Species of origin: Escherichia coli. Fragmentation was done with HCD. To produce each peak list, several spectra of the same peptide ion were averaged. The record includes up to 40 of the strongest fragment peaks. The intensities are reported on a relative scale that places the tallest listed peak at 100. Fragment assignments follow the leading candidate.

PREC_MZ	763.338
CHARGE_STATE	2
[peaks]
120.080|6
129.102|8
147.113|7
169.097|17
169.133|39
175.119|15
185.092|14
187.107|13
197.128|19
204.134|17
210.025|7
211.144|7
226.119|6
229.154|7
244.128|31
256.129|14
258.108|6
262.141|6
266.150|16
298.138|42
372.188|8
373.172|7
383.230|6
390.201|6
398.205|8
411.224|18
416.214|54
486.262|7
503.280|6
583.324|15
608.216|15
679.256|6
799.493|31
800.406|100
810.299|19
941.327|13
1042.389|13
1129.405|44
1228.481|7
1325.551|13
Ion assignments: 147.11 is y1 +K | 204.13 is y2 +G | 416.21 is y4 +PD | 187.11 is b2 +VS | 129.10 is y1-H2O | 398.21 is y4-H2O | 169.10 is b2-H2O | 256.13 is b3-H2O
Hits: {"VSSPVSTMM(ox)ACPDGK": 0.45, "VSSPVSTM(ox)MACPDGK": 0.45}
Same sequence; the site is what is uncertain.
Species: Escherichia coli